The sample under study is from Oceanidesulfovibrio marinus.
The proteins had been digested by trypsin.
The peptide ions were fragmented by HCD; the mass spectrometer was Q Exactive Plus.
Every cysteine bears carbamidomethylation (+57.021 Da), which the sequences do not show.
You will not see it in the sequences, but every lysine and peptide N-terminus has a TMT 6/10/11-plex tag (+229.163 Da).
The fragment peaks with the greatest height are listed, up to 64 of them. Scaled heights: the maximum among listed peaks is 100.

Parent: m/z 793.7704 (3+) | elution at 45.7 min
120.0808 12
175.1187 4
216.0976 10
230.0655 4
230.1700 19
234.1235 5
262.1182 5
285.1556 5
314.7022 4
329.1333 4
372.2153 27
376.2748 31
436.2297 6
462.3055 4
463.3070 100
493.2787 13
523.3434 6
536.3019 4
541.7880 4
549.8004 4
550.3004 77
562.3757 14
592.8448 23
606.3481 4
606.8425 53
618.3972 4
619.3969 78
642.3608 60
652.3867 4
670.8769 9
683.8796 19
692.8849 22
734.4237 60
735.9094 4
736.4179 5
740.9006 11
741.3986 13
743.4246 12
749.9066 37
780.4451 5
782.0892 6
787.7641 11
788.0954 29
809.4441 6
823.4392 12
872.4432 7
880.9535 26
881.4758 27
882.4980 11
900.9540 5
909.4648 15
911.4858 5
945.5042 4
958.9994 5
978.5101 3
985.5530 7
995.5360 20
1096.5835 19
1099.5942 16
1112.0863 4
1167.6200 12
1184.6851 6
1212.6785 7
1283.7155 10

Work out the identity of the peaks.
120.0808 (Imm-F), 216.0976 (TN internal), 230.1700 (whole tag), 234.1235 (NF-CO internal), 262.1182 (NF internal), 314.7022 (b3²⁺), 372.2153 (b4²⁺), 376.2748 (y1), 463.3070 (y2), 493.2787 (b6²⁺), 541.7880 (b7-NH3²⁺), 550.3004 (b7²⁺), 562.3757 (y3), 606.8425 (b8²⁺), 619.3969 (y4), 642.3608 (b9²⁺), 683.8796 (b10-H2O²⁺), 692.8849 (b10²⁺), 734.4237 (y5), 740.9006 (b11-H2O²⁺), 741.3986 (b11-NH3²⁺), 743.4246 (b4), 749.9066 (b11²⁺), 787.7641 (parent-H2O³⁺), 788.0954 (parent-NH3³⁺), 823.4392 (b12²⁺), 872.4432 (b13-NH3²⁺), 880.9535 (b13²⁺), 900.9540 (b14-NH3²⁺), 909.4648 (b14²⁺), 958.9994 (b15²⁺), 978.5101 (y7-NH3), 985.5530 (b6), 995.5360 (y7), 1096.5835 (y8), 1099.5942 (b7), 1167.6200 (y9), 1184.6851 (a8), 1212.6785 (b8), 1283.7155 (b9)

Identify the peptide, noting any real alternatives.
RLEDLENIATNFDGVSK (0.99)

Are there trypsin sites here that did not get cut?
1; cleavage was missed after R1.